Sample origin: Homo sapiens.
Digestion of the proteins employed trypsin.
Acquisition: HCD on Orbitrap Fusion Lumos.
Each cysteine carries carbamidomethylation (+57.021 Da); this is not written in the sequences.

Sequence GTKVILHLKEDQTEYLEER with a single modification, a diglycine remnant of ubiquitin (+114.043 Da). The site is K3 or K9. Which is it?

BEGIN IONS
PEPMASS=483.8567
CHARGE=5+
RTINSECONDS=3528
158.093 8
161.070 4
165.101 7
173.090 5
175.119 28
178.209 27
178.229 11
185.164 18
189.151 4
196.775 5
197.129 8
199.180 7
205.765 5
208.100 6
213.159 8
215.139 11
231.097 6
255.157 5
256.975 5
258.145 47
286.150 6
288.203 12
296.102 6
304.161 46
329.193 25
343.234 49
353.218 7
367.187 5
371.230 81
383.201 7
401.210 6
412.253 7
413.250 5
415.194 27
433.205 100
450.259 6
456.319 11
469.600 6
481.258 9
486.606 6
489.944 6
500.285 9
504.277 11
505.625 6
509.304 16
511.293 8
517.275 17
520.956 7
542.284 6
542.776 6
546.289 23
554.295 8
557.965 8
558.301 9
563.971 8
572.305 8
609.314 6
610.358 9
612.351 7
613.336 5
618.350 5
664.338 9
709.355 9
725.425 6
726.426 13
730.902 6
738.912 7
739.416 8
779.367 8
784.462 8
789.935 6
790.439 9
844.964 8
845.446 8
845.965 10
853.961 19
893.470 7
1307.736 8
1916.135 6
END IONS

b3 at 401.210 and b4 at 500.285 can be explained by K3 but not by K9. Modification site K3, peptide GTK[GG]VILHLKEDQTEYLEER.

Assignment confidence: confident
Fragment annotation: 433.205 y3; 371.230 internal LKE; 304.161 y2; 175.119 y1; 415.194 y3-H2O; 546.289 y4; 853.961 b14++; 500.285 b4; 709.355 y5; 845.446 b14-NH3++; 844.964 b14-H2O++; 739.416 b12++ isotope; 158.093 y1-NH3; 738.912 b12++; 353.218 internal LKE-H2O; 383.201 b3-H2O; 450.259 b11+++; 286.150 y2-H2O; 401.210 b3; 208.100 y3-H2O++